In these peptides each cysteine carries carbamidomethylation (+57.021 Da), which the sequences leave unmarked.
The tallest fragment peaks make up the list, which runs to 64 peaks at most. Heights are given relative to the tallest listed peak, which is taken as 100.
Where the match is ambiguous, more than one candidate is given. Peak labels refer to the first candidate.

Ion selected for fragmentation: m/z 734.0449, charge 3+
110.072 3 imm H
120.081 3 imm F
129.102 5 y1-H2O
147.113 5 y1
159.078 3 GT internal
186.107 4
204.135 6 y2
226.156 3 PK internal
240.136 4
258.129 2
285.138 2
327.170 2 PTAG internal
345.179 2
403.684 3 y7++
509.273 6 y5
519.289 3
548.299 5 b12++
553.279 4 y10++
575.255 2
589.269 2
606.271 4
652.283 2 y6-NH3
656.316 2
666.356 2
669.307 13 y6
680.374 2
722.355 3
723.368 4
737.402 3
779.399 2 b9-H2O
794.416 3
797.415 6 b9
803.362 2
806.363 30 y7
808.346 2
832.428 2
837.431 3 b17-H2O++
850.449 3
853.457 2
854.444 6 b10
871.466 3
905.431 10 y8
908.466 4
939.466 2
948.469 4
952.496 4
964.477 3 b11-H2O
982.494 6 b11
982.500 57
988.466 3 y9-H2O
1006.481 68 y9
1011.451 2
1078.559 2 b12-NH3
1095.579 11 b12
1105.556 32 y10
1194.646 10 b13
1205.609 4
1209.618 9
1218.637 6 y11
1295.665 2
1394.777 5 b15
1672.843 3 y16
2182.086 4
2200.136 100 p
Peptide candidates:
1) SGTGPKPTAGQLVTVHCTGFGK [99%]
Mods: only the fixed ones
Monoisotopic mass: 2199.1106 Da
Matched intensity: 71%
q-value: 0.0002
Protein: peptidylprolyl isomerase (E5676_scaffold13G001970, A0A5A7SL33)
Position in protein: 10-31
Protein's organism: Cucumis melo

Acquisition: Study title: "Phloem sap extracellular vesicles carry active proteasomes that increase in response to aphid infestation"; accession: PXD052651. The sample under study is from Cucumis melo var. momordica. Sample details: material: phloem sap extracellular vesicles. Digestion: trypsin. The peptides were measured on TripleTOF 5600.